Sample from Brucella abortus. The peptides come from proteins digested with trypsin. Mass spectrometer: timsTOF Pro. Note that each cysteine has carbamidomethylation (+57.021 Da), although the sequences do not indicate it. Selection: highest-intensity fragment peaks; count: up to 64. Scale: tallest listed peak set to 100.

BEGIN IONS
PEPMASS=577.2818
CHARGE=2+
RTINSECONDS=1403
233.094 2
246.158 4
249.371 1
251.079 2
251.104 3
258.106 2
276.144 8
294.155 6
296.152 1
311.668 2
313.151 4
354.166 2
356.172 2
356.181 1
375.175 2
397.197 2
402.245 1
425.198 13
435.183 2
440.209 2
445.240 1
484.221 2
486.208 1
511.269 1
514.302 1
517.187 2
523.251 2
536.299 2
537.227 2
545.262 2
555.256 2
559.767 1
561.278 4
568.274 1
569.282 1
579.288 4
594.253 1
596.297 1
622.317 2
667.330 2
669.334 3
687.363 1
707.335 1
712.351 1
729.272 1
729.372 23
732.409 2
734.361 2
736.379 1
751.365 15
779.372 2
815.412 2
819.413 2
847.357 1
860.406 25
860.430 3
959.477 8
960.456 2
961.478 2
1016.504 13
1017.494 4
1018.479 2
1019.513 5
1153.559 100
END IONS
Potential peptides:
1. HGVMPAWEAR (very strong)
Calculated monoisotopic mass: 1152.5498 Da
Precursor mass error: -0.7 ppm
Intensity explained: 67%
Bonds covered: 7 of 9
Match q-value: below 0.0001
From protein: Cbb3-type cytochrome c oxidase subunit (ccoP, Q57F00)
Taxon: Brucella abortus
Precursor neutral mass: 1152.549 Da
Residues the ladder does not order: P5-A6, A9-R10
Ions assigned: 246.16 [y2]; 276.14 [b3-H2O]; 294.16 [b3]; 356.18 [y6-H2O²⁺]; 425.20 [b4]; 484.22 [int(PAWE)]; 555.26 [int(PAWEA)]; 561.28 [y4]; 568.27 [precursor-H2O²⁺]; 712.35 [y6-NH3]; 729.37 [y6]; 779.37 [b7]; 860.41 [y7]; 959.48 [y8]; 1016.50 [y9]; 1153.56 [precursor]